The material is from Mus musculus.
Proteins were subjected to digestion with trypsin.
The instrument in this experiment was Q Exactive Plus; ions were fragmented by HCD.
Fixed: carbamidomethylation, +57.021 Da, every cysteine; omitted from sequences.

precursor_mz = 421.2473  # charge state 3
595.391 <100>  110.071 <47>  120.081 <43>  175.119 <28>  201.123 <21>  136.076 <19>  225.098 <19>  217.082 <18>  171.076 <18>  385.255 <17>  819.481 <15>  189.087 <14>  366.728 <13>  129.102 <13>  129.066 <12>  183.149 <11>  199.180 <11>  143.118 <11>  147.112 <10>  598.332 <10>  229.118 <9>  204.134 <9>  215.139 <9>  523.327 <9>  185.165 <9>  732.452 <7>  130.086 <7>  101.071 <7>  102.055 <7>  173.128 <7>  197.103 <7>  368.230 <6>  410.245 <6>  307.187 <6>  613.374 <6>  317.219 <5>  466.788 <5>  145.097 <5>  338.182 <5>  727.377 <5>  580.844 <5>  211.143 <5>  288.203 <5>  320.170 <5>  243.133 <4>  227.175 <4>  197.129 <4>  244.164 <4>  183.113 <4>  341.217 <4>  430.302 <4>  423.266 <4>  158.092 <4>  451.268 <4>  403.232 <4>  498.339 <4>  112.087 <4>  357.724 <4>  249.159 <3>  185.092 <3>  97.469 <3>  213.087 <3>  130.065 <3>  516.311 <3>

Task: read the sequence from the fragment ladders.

Precursor record: m/z 421.2473 | charge 3+ | neutral mass 1260.720 Da.

y ladder from the C-terminus, baseline water + proton = 19.018:
y1 175.119: +156.101 = R
y2 288.203: +113.084 = L/I
y3 385.255: +97.052 = P
y4 498.339: +113.084 = L/I
y5 595.391: +97.052 = P
y6 732.452: +137.061 = H
y7 819.481: +87.029 = S
Last y ion to whole peptide (MH+): 442.25 = a gap of unknown composition

So far the sequence reads (442.25 Da)SHPLPLR, with masses in place of the unread parts. I and L are not distinguished.

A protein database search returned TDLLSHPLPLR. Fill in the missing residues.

The gap of 442.25 is TDLL, calculated 442.243.
Its calculated mass is 1260.719 Da, and the precursor gives 1260.720.

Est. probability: 99%
Peak identities: 110.071 is Imm-H, 112.087 is Imm-R-NH3, 158.092 is y1-NH3, 173.128 is internal LS-CO, 175.119 is y1, 183.113 is internal LS-H2O, 183.149 is internal PL-CO, 189.087 is a2, 197.103 is internal SH-CO, 199.180 is internal LL-CO, 201.123 is internal LS, 211.143 is internal PL, 217.082 is b2, 225.098 is internal SH, 227.175 is internal LL, 229.118 is internal DL, 288.203 is y2, 320.170 is internal LSH-H2O, 338.182 is internal LSH, 366.728 is y6²⁺, 368.230 is y3-NH3, 385.255 is y3, 410.245 is y7²⁺, 451.268 is internal LLSH, 466.788 is y8²⁺, 498.339 is y4, 523.327 is y9²⁺, 580.844 is y10²⁺, 595.391 is y5, 732.452 is y6, 819.481 is y7